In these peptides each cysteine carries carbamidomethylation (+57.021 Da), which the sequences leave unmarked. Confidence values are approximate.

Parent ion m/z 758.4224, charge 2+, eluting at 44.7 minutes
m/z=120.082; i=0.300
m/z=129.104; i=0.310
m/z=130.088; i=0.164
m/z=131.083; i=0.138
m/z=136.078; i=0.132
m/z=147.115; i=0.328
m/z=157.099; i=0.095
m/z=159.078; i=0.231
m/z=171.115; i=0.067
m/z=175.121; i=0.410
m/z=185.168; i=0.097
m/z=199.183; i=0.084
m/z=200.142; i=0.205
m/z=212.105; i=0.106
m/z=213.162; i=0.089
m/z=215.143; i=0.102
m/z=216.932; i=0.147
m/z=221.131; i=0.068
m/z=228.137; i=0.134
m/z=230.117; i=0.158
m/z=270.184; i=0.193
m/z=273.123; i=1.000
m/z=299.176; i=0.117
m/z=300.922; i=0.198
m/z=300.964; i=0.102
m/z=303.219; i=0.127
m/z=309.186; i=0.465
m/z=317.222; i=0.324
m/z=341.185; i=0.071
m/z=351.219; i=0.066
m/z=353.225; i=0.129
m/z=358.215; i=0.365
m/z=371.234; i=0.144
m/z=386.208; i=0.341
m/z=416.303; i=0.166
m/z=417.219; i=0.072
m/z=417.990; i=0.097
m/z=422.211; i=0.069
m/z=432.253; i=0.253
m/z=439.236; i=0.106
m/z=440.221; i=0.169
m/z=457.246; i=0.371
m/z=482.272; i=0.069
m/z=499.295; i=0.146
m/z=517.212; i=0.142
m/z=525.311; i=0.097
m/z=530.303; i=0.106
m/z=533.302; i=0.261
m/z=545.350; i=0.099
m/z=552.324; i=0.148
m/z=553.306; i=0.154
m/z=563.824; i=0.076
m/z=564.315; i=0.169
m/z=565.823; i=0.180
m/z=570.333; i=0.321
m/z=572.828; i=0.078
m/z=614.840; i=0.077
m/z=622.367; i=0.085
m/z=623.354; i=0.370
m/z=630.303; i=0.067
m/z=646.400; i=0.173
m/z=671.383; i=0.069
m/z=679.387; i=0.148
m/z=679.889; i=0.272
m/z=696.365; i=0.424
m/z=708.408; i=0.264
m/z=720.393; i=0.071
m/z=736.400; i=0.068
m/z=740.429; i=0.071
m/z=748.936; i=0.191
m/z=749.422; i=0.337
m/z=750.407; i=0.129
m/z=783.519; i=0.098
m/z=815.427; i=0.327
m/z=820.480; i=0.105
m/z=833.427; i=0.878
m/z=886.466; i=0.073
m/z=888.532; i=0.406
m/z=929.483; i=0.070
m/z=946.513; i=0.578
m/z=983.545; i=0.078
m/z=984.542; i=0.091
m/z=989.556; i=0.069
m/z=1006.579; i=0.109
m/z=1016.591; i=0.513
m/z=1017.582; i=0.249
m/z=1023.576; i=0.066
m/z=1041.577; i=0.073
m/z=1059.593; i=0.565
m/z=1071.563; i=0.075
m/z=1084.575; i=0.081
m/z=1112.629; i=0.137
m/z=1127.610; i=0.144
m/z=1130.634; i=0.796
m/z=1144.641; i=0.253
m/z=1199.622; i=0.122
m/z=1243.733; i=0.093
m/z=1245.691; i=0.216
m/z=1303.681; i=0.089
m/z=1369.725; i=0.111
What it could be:
#1 SANIALIHYTDGIK (99%)
Modifications: none
Chemical formula: C68H110N18O21
Theoretical neutral mass: 1514.8093 Da
Mass error: +13.8 ppm
Residues whose order the peaks leave open: S1-A2, G12-I13
Fragment matches:
| m/z | ion |
|---|---|
| 129.104 | y1-H2O |
| 130.088 | y1-NH3 |
| 131.083 | a2 |
| 136.078 | Imm-Y |
| 147.115 | y1 |
| 159.078 | b2 |
| 171.115 | GI internal |
| 200.142 | NI-CO internal |
| 228.137 | NI internal |
| 273.123 | b3 |
| 299.176 | ANI internal |
| 317.222 | y3 |
| 358.215 | a4 |
| 386.208 | b4 |
| 417.219 | y7(2+) |
| 432.253 | y4 |
| 439.236 | b5-H2O |
| 440.221 | b5-NH3 |
| 457.246 | b5 |
| 517.212 | HYTD internal |
| 530.303 | y9(2+) |
| 533.302 | y5 |
| 552.324 | b6-H2O |
| 553.306 | b6-NH3 |
| 565.823 | y10(2+) |
| 570.333 | b6 |
| 622.367 | y11(2+) |
| 679.387 | y12(2+) |
| 696.365 | y6 |
| 749.422 | prec-H2O(2+) |
| 820.480 | b8 |
| 833.427 | y7 |
| 929.483 | y8-NH3 |
| 946.513 | y8 |
| 983.545 | b9 |
| 984.542 | b9+i |
| 1041.577 | y9-H2O |
| 1059.593 | y9 |
| 1112.629 | y10-H2O |
| 1130.634 | y10 |
| 1199.622 | b11 |
| 1243.733 | y11 |
| 1369.725 | b13 |

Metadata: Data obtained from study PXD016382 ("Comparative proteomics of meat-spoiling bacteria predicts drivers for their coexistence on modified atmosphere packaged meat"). Conditions of this sample: material: bacterial cells; medium: meat simulation medium; time: exponential growth phase. The sample was digested using trypsin. Fragmentation by HCD; spectra measured on Q Exactive HF-X.